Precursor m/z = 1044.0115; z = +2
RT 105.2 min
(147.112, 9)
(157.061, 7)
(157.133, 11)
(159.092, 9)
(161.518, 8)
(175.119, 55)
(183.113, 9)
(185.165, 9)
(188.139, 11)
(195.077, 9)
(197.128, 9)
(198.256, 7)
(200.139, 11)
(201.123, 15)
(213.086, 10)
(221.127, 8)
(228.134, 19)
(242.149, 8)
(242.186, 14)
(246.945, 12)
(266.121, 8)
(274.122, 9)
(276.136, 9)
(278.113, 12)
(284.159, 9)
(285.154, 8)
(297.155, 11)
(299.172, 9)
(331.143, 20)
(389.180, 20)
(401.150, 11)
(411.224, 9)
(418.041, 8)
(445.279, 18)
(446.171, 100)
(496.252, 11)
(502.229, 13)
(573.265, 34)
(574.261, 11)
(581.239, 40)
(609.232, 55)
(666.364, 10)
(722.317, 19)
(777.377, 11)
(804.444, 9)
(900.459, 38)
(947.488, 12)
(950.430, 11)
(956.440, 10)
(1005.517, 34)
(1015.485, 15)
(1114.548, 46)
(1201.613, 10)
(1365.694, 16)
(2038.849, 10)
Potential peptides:
1. (cam)-IC(cam)DYLFNVSDSSALNLAK [0.40]
Observed mass: 2086.008 Da
Peak assignments:
(147.112, 9) y1
(157.061, 7) none
(157.133, 11) none
(159.092, 9) none
(161.518, 8) none
(175.119, 55) none
(183.113, 9) none
(185.165, 9) none
(188.139, 11) none
(195.077, 9) none
(197.128, 9) none
(198.256, 7) none
(200.139, 11) y2-H2O
(201.123, 15) y2-NH3
(213.086, 10) none
(221.127, 8) none
(228.134, 19) none
(242.149, 8) none
(242.186, 14) none
(246.945, 12) none
(266.121, 8) none
(274.122, 9) none
(276.136, 9) none
(278.113, 12) none
(284.159, 9) none
(285.154, 8) none
(297.155, 11) none
(299.172, 9) int. ALN
(331.143, 20) b2
(389.180, 20) none
(401.150, 11) none
(411.224, 9) none
(418.041, 8) none
(445.279, 18) y4
(446.171, 100) b3
(496.252, 11) none
(502.229, 13) none
(573.265, 34) none
(574.261, 11) none
(581.239, 40) a4
(609.232, 55) b4
(666.364, 10) none
(722.317, 19) b5
(777.377, 11) none
(804.444, 9) none
(900.459, 38) none
(947.488, 12) none
(950.430, 11) none
(956.440, 10) none
(1005.517, 34) y10
(1015.485, 15) none
(1114.548, 46) none
(1201.613, 10) y12-NH3
(1365.694, 16) y13
(2038.849, 10) none

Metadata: Organism of origin: Homo sapiens. Protease: trypsin. Fragment spectra were generated by HCD and measured on Q Exactive.